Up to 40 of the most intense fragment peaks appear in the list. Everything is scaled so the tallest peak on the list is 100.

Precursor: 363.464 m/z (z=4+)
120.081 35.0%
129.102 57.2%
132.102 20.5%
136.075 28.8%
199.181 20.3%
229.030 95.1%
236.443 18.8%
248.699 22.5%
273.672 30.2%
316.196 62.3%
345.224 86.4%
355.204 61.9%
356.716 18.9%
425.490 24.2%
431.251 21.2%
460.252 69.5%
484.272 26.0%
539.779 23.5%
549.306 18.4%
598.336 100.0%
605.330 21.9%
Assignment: KLLEHKEIDGRL
Assignment confidence: 0.90
Other candidates: n/a
Theoretical neutral mass: 1449.8304 Da
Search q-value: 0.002
Source protein: 26S proteasome regulatory subunit 10B (PSMC6, P62333)
Measured neutral mass: 1449.827 Da
Residues whose order the peaks leave open: K1-L2, L3-E4, H5-I8, G10-R11
Matched peaks: 345.22 is y3, 460.25 is y4, 484.27 is y8^2, 539.78 is y9-18^2, 605.33 is y10^2, 431.25 is b7-17^2, 132.10 is y1

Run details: Sample: Homo sapiens. Recorded for this sample: material: frontal cortex; clinical group: Alzheimer's disease. Protein digestion was performed with Lys-N. The instrument in this experiment was Orbitrap Eclipse; ions were fragmented by HCD.